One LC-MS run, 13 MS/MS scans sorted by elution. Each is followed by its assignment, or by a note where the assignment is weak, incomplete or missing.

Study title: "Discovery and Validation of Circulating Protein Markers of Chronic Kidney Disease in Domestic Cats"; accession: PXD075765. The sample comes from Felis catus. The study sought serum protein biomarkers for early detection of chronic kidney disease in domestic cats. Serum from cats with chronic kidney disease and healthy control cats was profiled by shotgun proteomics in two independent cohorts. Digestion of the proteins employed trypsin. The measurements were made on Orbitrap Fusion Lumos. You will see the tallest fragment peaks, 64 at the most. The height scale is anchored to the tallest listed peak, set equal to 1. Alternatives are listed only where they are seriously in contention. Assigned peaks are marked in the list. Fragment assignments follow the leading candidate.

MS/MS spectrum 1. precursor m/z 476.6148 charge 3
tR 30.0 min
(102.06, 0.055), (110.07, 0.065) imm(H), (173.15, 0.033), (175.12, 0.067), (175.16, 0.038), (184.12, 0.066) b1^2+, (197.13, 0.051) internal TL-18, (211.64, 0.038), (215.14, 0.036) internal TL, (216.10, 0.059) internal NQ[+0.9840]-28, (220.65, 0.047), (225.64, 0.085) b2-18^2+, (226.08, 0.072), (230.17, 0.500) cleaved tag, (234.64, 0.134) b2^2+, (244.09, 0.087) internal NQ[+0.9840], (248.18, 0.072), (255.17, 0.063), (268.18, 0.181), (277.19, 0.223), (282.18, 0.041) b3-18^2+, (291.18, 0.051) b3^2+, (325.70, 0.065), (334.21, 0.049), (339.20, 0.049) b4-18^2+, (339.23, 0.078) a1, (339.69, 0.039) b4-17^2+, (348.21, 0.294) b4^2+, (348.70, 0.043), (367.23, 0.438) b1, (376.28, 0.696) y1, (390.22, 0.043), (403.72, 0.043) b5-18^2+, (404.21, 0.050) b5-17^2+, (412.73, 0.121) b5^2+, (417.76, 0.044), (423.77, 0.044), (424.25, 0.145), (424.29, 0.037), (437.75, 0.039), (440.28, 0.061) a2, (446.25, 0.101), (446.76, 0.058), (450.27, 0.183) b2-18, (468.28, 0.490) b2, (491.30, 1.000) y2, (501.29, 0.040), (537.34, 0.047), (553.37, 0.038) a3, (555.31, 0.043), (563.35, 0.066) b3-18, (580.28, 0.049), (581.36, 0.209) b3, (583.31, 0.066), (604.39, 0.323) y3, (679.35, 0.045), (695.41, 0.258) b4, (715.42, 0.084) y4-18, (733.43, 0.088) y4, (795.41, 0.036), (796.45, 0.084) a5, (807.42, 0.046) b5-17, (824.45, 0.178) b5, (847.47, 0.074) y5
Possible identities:
#1 [+229.1629]-HTLNQ[+0.9840]IDK[+229.1629] - 0.99

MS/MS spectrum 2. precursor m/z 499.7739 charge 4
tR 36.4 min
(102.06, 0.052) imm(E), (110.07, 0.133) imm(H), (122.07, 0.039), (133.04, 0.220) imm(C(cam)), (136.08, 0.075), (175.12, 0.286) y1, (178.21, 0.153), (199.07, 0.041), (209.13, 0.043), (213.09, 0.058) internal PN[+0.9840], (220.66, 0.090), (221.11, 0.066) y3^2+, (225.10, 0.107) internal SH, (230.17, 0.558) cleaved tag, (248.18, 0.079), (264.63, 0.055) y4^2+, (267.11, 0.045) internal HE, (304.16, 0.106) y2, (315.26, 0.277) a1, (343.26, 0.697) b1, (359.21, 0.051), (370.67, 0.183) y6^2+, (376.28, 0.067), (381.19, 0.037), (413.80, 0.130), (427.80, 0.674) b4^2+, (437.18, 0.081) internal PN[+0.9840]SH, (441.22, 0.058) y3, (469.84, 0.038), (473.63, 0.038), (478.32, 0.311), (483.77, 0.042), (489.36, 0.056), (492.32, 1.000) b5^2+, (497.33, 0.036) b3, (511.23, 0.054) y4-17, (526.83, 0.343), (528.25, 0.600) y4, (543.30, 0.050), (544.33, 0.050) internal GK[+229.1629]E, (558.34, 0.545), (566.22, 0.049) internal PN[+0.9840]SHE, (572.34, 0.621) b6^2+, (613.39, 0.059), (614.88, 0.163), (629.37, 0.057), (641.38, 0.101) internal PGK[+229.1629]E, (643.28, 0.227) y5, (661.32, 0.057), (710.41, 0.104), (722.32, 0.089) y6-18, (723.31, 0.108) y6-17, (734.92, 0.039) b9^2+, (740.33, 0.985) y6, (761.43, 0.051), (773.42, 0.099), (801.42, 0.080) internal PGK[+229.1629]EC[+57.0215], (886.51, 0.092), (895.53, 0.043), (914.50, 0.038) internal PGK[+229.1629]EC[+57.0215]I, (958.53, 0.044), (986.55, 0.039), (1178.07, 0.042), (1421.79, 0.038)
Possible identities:
#1 [+229.1629]-IPGK[+229.1629]EC[+57.0215]IPN[+0.9840]SHER - 0.99

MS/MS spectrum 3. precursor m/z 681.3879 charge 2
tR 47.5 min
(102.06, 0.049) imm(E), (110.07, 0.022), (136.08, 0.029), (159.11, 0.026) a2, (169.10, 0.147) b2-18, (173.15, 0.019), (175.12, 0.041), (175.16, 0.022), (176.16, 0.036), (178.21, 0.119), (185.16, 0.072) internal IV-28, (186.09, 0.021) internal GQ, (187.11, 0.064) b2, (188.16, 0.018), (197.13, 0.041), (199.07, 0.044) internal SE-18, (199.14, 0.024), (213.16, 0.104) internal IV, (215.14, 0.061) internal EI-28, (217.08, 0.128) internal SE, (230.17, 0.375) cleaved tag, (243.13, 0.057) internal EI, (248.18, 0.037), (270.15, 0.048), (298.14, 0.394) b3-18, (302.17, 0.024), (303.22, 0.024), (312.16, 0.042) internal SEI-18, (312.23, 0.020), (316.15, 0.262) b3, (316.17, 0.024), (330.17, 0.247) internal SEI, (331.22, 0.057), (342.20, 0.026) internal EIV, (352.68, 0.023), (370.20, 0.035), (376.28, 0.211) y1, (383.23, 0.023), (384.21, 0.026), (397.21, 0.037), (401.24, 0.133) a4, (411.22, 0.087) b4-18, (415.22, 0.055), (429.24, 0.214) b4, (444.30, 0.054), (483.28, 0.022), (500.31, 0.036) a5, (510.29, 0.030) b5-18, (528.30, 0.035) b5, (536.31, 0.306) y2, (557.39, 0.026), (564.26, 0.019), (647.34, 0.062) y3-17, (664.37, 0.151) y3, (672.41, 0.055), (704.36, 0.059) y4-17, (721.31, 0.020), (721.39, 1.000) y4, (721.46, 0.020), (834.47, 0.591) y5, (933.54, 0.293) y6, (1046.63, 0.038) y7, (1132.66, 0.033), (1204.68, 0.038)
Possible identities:
#1 VSEIVIGQC[+57.0215]K[+229.1629] - 0.99

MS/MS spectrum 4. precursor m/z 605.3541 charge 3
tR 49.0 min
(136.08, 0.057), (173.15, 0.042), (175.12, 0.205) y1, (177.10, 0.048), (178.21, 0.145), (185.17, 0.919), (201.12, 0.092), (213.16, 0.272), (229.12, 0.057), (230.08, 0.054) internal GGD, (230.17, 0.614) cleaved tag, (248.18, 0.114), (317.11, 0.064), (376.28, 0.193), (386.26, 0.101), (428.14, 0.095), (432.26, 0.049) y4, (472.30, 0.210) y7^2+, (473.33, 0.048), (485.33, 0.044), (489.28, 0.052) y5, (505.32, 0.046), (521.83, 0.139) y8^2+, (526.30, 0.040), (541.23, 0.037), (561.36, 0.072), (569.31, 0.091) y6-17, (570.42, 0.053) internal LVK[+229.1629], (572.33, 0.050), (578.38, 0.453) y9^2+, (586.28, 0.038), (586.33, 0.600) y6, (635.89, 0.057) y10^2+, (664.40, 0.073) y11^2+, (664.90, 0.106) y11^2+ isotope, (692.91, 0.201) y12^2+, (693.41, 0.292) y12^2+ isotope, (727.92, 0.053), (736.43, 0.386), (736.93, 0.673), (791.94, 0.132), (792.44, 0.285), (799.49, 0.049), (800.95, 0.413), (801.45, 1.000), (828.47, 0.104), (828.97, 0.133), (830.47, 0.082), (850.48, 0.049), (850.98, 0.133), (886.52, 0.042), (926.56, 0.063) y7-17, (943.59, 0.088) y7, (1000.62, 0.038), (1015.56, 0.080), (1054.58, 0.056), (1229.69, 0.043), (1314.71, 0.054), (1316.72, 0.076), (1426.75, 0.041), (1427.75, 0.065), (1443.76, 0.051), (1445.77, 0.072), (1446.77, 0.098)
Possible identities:
#1 [+229.1629]-EAGGDLVK[+229.1629]PGGSLR - 0.90

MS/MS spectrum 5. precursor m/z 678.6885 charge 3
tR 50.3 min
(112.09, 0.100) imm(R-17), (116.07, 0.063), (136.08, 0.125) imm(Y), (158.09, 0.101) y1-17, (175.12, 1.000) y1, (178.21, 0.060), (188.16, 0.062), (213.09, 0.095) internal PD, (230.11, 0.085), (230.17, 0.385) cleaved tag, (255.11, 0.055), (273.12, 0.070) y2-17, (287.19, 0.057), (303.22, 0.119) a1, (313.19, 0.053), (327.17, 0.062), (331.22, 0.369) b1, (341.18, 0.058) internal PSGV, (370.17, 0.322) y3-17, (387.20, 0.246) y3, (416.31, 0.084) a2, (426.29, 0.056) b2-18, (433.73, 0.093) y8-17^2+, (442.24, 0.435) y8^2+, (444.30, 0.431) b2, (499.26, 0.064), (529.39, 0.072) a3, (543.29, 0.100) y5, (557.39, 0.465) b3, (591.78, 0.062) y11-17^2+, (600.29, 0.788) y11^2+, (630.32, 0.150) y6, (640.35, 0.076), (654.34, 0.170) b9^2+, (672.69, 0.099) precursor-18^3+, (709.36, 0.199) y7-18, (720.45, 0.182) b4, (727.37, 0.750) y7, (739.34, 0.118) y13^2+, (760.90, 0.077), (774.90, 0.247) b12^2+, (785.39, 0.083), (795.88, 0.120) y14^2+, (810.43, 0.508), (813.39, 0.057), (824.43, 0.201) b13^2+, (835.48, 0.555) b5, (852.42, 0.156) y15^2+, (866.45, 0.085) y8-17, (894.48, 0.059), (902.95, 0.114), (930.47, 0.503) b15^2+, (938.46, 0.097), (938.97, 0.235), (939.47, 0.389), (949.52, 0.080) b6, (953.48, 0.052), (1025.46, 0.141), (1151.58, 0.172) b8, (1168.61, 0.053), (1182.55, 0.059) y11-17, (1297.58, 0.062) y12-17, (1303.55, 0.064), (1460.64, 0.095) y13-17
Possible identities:
#1 [+229.1629]-TIIYDNSN[+0.9840]RPSGVPDR - 0.99

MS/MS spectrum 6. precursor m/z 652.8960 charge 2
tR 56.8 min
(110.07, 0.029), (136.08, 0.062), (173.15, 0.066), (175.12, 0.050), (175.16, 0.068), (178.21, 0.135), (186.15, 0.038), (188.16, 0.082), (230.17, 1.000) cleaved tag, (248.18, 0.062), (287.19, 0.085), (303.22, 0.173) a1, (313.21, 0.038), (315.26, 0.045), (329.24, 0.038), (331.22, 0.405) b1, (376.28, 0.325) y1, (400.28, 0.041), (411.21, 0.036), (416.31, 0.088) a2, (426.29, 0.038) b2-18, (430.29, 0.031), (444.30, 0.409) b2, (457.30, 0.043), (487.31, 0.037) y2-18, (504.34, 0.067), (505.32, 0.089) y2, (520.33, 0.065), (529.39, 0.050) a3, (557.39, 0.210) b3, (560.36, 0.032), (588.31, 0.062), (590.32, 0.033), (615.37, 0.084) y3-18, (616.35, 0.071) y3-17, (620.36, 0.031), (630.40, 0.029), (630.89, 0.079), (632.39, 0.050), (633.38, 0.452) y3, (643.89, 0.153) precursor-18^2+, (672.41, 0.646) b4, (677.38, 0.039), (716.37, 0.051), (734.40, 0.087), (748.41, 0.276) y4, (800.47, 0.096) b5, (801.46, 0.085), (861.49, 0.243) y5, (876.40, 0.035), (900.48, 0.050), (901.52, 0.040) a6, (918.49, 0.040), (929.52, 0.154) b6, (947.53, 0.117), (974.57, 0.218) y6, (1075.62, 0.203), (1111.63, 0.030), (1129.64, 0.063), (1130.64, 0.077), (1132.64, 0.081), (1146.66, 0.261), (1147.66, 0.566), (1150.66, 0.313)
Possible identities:
#1 [+229.1629]-TLLDQQ[+0.9840]K[+229.1629] - 0.75
#2 [+229.1629]-TLLDQ[+0.9840]QK[+229.1629] - 0.20
The fragments leave the site open.

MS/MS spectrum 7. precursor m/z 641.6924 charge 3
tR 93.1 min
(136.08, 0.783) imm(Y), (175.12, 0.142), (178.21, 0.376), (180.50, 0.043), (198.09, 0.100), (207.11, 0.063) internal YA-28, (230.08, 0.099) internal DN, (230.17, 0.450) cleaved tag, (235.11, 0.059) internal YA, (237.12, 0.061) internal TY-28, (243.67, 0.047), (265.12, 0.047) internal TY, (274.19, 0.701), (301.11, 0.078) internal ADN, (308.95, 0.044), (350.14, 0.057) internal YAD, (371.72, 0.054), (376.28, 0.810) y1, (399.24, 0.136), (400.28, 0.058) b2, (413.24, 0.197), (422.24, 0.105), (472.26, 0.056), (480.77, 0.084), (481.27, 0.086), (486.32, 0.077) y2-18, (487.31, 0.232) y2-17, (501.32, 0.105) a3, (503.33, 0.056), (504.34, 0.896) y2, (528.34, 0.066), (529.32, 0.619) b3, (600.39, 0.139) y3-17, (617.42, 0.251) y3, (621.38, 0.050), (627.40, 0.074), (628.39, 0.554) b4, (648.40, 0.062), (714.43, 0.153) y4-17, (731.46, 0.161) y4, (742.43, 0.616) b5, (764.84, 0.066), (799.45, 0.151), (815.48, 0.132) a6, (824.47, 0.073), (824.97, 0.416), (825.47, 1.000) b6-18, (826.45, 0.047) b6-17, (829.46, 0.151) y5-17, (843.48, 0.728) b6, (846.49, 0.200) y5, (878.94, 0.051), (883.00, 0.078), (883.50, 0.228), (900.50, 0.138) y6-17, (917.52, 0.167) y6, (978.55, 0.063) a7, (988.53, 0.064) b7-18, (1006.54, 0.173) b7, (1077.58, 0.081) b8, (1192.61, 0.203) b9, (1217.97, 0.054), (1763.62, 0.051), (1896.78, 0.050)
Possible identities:
#1 [+229.1629]-LGQ[+0.9840]VNTYADNLQK[+229.1629] - 0.98

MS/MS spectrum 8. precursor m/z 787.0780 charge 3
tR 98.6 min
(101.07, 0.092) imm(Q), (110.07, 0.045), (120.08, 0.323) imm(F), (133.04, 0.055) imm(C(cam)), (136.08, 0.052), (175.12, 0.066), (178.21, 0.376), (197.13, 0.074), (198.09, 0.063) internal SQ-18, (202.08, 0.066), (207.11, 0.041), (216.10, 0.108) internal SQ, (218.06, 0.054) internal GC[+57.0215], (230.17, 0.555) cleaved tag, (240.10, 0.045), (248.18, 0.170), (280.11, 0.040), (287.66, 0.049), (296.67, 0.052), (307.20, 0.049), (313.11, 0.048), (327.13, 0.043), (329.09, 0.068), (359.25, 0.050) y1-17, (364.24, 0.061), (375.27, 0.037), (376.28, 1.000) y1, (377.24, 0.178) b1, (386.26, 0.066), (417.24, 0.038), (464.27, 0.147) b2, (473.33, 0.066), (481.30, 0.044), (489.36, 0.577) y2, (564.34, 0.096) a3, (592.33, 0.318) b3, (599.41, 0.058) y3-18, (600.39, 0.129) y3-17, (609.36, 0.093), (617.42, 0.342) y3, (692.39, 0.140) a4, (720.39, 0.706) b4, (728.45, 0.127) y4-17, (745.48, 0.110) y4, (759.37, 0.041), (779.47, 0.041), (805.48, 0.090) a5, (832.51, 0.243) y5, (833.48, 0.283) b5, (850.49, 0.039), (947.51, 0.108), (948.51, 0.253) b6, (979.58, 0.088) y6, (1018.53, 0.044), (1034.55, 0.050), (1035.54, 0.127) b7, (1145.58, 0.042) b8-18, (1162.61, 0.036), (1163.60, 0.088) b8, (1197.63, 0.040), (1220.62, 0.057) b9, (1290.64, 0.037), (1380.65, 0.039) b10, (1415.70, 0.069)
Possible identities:
#1 [+229.1629]-FSQQLN[+0.9840]SQGC[+57.0215]FSQQIK[+229.1629] - 0.65
#2 [+229.1629]-FSQQLNSQ[+0.9840]GC[+57.0215]FSQQIK[+229.1629] - 0.35
The fragments leave the site open.

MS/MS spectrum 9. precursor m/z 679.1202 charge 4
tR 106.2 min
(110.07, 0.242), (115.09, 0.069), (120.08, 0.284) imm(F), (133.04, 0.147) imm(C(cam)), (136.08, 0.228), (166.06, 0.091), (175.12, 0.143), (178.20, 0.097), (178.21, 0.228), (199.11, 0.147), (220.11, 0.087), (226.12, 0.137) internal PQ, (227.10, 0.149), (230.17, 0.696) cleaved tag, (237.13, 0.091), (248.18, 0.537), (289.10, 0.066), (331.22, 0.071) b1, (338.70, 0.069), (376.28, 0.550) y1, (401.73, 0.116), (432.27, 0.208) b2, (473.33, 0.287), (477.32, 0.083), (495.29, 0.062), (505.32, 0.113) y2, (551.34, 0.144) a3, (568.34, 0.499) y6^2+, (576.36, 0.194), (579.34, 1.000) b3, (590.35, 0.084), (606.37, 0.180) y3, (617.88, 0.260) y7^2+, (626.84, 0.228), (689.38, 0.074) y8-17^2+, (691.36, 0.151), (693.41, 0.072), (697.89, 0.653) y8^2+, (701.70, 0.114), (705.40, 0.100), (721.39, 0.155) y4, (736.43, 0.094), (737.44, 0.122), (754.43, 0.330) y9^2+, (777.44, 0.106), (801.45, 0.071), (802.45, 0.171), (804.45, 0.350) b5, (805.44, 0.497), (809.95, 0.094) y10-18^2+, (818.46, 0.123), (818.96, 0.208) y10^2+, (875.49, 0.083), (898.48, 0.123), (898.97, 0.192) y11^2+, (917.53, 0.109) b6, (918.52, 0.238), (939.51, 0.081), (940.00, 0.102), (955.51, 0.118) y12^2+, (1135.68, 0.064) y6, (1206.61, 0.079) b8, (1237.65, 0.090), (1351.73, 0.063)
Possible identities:
#1 [+229.1629]-TTFPQLC[+57.0215]Q[+0.9840]LC[+57.0215]VGK[+229.1629]DTEK[+229.1629] - 0.80
#2 [+229.1629]-TTFPQ[+0.9840]LC[+57.0215]QLC[+57.0215]VGK[+229.1629]DTEK[+229.1629] - 0.15
The fragments leave the site open.

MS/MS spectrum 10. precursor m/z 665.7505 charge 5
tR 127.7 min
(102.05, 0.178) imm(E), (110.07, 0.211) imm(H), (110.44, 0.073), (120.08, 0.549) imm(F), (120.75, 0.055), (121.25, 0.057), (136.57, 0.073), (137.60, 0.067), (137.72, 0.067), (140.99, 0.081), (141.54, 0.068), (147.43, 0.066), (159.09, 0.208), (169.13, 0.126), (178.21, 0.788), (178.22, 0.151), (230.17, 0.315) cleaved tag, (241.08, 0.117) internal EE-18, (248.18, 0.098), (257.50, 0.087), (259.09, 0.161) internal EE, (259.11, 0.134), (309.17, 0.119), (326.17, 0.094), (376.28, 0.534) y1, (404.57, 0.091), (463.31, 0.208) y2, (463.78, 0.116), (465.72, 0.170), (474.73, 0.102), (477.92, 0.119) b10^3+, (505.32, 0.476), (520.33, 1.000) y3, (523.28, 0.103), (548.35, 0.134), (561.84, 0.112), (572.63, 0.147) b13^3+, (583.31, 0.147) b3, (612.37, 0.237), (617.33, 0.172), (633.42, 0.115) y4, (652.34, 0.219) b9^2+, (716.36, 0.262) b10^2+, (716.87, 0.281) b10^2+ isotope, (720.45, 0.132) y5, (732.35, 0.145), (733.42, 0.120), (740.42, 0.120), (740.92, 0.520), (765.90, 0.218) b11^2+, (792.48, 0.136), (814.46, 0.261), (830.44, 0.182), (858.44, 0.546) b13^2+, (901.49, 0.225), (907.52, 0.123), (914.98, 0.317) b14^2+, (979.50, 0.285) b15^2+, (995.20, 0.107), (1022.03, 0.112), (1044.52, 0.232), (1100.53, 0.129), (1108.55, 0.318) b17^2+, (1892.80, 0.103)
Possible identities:
#1 [+229.1629]-SHELQLN[+0.9840]NHQVQGLEEELEFSLGSK[+229.1629] - 0.45
#2 [+229.1629]-SHELQLNN[+0.9840]HQVQGLEEELEFSLGSK[+229.1629] - 0.30
#3 [+229.1629]-SHELQ[+0.9840]LNNHQVQGLEEELEFSLGSK[+229.1629] - 0.20
The fragments leave the site open.

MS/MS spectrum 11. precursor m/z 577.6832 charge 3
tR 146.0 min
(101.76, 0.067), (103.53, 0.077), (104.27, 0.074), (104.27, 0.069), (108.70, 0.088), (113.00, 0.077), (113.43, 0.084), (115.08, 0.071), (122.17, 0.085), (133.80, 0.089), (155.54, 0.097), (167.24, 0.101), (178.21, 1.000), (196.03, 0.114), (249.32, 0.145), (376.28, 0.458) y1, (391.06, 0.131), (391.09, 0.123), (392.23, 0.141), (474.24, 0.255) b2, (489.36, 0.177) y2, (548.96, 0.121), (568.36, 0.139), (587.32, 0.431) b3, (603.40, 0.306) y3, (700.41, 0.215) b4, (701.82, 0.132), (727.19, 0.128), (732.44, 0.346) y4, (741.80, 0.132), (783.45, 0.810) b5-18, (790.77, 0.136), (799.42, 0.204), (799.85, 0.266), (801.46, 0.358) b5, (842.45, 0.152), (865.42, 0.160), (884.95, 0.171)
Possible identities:
#1 [+229.1629]-Q[+0.9840]DLLTVVENLK[+229.1629] - 0.98

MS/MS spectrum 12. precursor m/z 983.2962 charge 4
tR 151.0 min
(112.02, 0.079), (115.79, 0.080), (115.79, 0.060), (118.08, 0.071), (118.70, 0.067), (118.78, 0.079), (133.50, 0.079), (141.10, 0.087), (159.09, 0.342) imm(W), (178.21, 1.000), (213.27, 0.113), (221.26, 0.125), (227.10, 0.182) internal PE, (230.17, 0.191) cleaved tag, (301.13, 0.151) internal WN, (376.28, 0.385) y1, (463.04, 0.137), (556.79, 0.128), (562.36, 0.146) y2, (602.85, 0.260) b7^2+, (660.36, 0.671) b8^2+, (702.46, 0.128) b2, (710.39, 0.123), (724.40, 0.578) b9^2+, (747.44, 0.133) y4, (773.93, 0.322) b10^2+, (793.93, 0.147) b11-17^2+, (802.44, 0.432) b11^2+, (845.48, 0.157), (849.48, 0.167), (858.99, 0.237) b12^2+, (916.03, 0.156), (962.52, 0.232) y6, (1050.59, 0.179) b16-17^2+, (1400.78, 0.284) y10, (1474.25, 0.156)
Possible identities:
#1 [+229.1629]-K[+229.1629]DSLSSQN[+0.9840]QVGILSLSWNIPELVNTGQWK[+229.1629] - 0.80
#2 something unlisted - 0.20

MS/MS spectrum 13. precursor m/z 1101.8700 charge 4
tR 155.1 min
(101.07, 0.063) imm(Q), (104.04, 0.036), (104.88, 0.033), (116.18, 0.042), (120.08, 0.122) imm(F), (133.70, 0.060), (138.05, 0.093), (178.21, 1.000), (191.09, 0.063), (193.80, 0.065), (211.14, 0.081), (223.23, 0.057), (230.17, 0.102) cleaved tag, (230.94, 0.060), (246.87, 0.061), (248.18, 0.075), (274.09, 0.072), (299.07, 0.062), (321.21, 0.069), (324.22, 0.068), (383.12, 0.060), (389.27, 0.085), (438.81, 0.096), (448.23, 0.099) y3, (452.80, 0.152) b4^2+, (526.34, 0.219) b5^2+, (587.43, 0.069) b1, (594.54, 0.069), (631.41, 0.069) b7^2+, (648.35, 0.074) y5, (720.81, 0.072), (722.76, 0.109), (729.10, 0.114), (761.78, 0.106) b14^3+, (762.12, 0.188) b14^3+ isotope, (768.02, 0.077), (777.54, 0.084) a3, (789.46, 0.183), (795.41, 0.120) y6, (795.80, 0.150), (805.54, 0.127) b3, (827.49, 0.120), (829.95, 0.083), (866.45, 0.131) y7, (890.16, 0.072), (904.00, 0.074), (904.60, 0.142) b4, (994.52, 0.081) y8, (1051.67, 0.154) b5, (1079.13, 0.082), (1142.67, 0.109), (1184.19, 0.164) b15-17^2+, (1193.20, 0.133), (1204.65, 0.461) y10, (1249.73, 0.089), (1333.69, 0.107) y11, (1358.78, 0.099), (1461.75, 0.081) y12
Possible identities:
#1 [+229.1629]-K[+229.1629]AFVFPIESDK[+229.1629]SFVTLFAQVQEPLQAFTVC[+57.0215]LR via the M+1 peak - 0.90